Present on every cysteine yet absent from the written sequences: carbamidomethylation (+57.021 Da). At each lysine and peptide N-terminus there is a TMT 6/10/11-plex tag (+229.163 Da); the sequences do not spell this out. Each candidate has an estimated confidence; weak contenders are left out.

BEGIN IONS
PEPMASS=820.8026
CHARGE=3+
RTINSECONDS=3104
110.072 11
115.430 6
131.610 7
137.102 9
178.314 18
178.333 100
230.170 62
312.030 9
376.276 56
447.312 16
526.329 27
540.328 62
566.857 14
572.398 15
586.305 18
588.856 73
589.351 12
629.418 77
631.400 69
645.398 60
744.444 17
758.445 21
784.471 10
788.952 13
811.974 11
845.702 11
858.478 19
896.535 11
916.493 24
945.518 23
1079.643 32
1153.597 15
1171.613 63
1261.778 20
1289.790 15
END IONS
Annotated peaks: [(376.276, "y1 +K"), (572.398, "y3 +PV"), (629.418, "y4 +G"), (744.444, "y5 +D"), (858.478, "y6 +N"), (945.518, "y7 +S"), (1171.613, "y9 +PE"), (586.305, "y9++"), (1079.643, "b5"), (540.328, "b5++"), (588.856, "b6++ +P"), (1289.790, "b7 +I"), (645.398, "b7++"), (758.445, "b9++ +PE"), (916.493, "b12++ +SND"), (1153.597, "y9-H2O"), (230.170, "intact tag")]
Suggested sequence: YLKSEPIPESNDGPVK (confidence 99%)
Molecular formula: C103[13C]12H185N22[15N]3O33
Precursor error: -0.8 ppm
Share of listed intensity explained: 64%
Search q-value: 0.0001
Source protein: Protein disulfide-isomerase A3 (PDIA3, P30101)
Residues: 364-379
Observed mass: 2459.386 Da

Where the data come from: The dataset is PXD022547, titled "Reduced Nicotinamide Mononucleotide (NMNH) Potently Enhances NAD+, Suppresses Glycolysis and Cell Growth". The sample under study is from Homo sapiens. Conditions of this sample: material: cultured cells. Peptides were produced with trypsin as the protease. Fragmentation: HCD; instrument: Orbitrap Fusion Lumos.